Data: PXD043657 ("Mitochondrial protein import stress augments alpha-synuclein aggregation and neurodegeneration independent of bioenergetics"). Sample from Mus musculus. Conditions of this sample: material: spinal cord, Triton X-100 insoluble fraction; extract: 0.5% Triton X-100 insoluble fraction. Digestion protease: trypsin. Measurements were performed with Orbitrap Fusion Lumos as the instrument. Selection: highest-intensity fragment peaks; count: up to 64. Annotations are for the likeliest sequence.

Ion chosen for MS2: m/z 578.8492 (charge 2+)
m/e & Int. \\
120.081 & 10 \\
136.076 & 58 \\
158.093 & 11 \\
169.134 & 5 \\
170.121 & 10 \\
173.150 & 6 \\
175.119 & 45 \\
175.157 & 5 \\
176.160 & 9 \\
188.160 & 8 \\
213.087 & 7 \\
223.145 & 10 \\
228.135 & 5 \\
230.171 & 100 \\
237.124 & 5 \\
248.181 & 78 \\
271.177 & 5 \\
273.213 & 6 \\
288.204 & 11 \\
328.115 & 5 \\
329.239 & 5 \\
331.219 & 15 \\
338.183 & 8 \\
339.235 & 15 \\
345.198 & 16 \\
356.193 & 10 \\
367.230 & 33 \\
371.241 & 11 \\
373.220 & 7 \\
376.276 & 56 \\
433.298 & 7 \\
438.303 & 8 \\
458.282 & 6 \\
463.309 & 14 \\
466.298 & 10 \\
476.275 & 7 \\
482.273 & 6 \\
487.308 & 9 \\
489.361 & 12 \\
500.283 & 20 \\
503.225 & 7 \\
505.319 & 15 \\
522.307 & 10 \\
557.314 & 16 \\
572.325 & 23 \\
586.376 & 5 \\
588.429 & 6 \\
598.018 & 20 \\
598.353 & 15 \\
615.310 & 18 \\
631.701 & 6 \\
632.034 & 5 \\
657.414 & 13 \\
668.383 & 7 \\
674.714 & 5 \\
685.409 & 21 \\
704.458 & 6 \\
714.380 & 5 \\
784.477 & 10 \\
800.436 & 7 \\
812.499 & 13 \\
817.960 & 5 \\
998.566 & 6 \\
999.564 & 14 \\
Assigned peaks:
- 175.119: y1 +R
- 373.220: y3 +PT
- 812.499: y7
- 345.198: b1 +(+229.16)-D
- 458.282: b2 +I
- 572.325: b3 +N
- 685.409: b4 +L
- 784.477: b5 +V
- 158.093: y1-NH3
- 356.193: y3-NH3
- 228.135: y4-NH3²⁺
- 668.383: b4-NH3
- 657.414: a4
- 230.171: intact tag
Hits: {"(+229.16)-DINLVPTR": "confident, 99%"}
Precursor mass error: +2.1 ppm
Matched intensity: 31%
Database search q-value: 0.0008
From protein: Pleckstrin homology domain-containing family A member 6 (Plekha6, Q7TQG1)
Residues the ladder does not order: P6-T7